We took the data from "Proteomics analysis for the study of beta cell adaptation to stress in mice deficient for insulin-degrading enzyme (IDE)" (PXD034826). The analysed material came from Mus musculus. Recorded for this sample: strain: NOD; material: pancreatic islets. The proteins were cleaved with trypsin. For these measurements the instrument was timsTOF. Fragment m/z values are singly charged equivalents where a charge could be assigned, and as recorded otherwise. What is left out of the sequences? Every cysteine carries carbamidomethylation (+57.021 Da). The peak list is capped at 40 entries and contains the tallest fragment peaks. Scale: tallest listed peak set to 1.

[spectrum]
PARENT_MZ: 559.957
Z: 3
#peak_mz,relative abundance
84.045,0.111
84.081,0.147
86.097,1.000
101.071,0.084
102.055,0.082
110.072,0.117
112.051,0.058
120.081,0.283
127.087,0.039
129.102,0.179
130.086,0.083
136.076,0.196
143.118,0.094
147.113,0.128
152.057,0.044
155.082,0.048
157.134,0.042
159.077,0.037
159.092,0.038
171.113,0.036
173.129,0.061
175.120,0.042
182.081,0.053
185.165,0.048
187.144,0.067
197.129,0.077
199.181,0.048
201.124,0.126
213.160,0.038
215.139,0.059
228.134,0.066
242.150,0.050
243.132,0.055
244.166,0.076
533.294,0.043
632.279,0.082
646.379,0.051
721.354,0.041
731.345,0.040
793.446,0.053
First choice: DHLHEVLLCSDLVK
Reliability: 90%
Formula: C73H120N20O23S
Monoisotopic mass: 1676.8556 Da
Intensity explained: 50%
Bonds covered: 4 of 13
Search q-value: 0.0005
Taxon: Mus musculus
Fragment assignments: {"86.097": "immonium L/I", "129.102": "y(1)-H2O", "84.081": "immonium K-NH3", "147.113": "y(1)", "110.072": "immonium H", "84.045": "immonium E-H2O", "130.086": "y(1)-NH3", "632.279": "b(5)", "102.055": "immonium E", "721.354": "y(6)", "731.345": "b(6)"}